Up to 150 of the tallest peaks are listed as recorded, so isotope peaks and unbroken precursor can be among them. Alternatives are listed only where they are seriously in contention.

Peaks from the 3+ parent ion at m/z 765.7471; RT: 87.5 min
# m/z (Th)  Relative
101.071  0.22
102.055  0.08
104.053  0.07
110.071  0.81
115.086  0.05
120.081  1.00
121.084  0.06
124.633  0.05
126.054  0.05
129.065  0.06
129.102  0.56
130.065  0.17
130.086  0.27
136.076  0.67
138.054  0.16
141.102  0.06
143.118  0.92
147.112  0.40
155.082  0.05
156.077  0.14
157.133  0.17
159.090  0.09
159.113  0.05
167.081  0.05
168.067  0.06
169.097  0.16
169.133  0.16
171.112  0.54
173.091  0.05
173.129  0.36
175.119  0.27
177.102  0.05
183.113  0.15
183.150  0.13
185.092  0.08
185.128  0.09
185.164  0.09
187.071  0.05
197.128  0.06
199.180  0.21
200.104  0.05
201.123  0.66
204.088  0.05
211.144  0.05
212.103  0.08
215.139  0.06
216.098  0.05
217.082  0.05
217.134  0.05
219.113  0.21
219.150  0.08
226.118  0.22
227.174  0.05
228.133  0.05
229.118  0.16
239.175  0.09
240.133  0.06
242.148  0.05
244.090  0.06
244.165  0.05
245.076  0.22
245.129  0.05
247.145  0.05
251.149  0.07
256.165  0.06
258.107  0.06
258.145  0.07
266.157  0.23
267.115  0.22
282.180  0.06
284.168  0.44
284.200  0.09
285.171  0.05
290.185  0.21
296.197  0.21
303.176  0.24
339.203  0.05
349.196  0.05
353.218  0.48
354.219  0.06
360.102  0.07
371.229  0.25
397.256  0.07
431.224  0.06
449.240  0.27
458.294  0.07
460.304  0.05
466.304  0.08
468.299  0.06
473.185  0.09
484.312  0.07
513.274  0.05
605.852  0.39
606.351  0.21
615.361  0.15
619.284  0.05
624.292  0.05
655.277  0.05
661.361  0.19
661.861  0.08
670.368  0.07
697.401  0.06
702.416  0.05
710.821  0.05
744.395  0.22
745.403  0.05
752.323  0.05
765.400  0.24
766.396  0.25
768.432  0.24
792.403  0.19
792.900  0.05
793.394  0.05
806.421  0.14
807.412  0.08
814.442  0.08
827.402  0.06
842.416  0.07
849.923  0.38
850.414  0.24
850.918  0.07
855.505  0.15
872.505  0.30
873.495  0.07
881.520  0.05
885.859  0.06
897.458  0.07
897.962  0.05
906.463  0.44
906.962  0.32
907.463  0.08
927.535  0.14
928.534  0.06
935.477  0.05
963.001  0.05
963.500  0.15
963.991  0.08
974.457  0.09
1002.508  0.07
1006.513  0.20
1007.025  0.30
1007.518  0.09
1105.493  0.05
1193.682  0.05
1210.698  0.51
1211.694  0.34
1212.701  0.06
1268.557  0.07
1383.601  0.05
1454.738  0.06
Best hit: GIISLLDEDEPQLKEFALHK
Confidence: confident
Other candidates: none
Calculated mass: 2294.2158 Da; Protein: 26S proteasome non-ATPase regulatory subunit 1 (PSMD1, Q99460); Species: Homo sapiens; Residues whose order the peaks leave open: G1-I2, P11-L13
Annotation:
120.081	imm F
143.118	a2
110.071	imm H
201.123	int(IS)
129.102	y1-H2O
171.112	b2
1210.698	y10
353.218	b4-H2O
284.168	y2
906.463	y15 2+
147.112	y1
605.852	y10 2+
849.923	y14 2+
173.129	int(IS-CO)
1211.694	y10 13C
906.962	y15 2+ 13C
872.505	y7
130.086	y1-NH3
371.229	b4
245.076	int(DE)
744.395	y6
226.118	int(PQ)
101.071	imm Q
606.351	y10 2+ 13C
199.180	int(II-CO)
219.113	int(FA)
1006.513	y17 2+
661.361	y11-H2O 2+
792.403	y13 2+
157.133	int(AL-CO)
229.118	int(LD)
615.361	y5
183.113	int(IS-H2O)
284.200	b3
473.185	int(LDED)
185.128	int(AL)
661.861	y11-H2O 2+ 13C
907.463	y15 2+ 13C2
102.055	imm E
466.304	b5-H2O
258.145	int(KE)
484.312	b5
670.368	y11 2+
397.256	y3
897.458	y15-H2O 2+
360.102	int(DED)
251.149	int(LH)
1212.701	y10 13C2
1454.738	y12
468.299	y4
240.133	int(KE-H2O)
121.084	imm F 13C
354.219	b4-H2O 13C
745.403	y6 13C
242.148	int(QL)
792.900	y13 2+ 13C
963.001	y16 2+
217.082	int(DE-CO)
1193.682	y10-NH3
897.962	y15-H2O 2+ 13C
227.174	int(II)
285.171	y2 13C
339.203	int(PQL)

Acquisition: Sample source (organism): Homo sapiens. Sample conditions: material: liver tissue; method: LC-MS/MS, Q Exactive HF. Method used for fragmentation: HCD.